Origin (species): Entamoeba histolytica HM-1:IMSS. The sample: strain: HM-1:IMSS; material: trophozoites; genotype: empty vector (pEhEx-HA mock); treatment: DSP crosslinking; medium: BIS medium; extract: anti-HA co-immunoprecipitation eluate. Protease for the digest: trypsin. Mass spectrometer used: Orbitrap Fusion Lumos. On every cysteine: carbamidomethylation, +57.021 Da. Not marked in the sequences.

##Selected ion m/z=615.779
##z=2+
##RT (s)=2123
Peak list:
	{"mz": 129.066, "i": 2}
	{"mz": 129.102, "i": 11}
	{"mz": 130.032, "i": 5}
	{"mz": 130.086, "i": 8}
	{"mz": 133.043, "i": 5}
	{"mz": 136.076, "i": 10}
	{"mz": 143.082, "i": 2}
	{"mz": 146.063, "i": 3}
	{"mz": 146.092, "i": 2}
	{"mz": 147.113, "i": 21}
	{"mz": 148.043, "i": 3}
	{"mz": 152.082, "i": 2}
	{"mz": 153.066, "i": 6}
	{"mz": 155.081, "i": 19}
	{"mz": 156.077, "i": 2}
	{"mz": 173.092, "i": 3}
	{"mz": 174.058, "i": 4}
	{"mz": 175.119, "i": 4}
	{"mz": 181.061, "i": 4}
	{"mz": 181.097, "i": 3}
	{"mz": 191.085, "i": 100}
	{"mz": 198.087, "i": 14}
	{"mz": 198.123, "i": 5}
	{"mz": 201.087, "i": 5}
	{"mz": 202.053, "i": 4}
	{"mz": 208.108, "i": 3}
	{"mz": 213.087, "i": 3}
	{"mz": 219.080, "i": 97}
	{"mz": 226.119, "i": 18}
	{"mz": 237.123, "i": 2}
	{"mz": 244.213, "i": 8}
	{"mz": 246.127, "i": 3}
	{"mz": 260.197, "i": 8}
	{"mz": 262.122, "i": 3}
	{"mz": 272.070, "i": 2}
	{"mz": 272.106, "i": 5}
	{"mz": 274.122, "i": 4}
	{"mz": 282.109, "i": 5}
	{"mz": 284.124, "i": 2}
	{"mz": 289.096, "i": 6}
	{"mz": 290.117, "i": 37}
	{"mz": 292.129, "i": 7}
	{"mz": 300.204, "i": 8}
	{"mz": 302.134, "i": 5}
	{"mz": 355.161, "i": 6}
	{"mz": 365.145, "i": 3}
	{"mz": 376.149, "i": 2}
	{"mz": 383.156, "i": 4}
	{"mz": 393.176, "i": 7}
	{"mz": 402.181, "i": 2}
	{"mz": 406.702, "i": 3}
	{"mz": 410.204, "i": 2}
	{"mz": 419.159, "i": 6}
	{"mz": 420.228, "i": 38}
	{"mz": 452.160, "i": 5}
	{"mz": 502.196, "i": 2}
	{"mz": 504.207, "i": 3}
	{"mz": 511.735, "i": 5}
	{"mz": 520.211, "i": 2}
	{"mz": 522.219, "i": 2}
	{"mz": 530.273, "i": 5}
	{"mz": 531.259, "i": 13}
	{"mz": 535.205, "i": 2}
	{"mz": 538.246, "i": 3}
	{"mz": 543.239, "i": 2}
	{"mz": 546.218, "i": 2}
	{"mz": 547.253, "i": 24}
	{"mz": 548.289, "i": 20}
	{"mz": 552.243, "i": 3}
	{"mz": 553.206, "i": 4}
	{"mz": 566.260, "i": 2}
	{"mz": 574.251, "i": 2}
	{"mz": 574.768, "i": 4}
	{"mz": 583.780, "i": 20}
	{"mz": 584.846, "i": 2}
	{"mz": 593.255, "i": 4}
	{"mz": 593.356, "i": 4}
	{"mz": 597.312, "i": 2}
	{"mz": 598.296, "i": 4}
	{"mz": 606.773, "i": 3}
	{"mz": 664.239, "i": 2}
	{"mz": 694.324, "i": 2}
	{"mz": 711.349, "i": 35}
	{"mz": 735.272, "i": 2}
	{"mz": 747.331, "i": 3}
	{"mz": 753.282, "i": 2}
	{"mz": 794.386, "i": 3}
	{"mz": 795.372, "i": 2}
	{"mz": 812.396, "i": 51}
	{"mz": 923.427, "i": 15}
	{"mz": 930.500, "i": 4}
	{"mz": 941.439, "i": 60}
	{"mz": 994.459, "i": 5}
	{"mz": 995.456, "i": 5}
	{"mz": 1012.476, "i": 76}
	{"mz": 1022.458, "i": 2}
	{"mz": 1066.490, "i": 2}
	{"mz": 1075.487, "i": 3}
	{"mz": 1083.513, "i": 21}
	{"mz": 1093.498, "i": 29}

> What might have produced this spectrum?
{"M(+15.99)AAETYQCLK": "secure, 99%"}

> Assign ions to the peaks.
  129.102 y1-H2O
  130.086 y1-NH3
  133.043 imm(C(cam))
  136.076 imm(Y)
  143.082 int(AA)
  147.113 y1
  155.081 b2-CH4SO
  173.092 int(AE-CO)
  191.085 a2
  201.087 int(AE)
  219.080 b2
  226.119 b3-CH4SO
  246.127 int(CL-CO)
  260.197 y2
  262.122 a3
  272.106 b3-H2O
  274.122 int(CL)
  284.124 int(AET-H2O)
  289.096 int(QC)
  290.117 b3
  292.129 int(YQ)
  302.134 int(AET)
  355.161 b4-CH4SO
  393.176 int(TYQ)
  402.181 int(QCL)
  406.702 y6 2+
  419.159 b4
  420.228 y3
  452.160 int(YQC)
  502.196 b5-H2O
  520.211 b5
  522.219 int(ETYQ)
  530.273 y4-H2O
  531.259 y4-NH3
  548.289 y4
  553.206 int(TYQC)
  583.780 precursor-CH4SO 2+
  606.773 precursor-H2O 2+
  694.324 y5-NH3
  711.349 y5
  747.331 b7-CH4SO
  794.386 y6-H2O
  795.372 y6-NH3
  812.396 y6
  923.427 y7-H2O
  941.439 y7
  994.459 y8-H2O
  995.456 y8-NH3
  1012.476 y8
  1066.490 y9-NH3
  1083.513 y9

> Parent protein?
Enolase 1 (ENO, P51555), residues 182 to 191.

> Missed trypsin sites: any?
No site was missed.

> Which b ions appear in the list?
b2, b3, b4 and b5.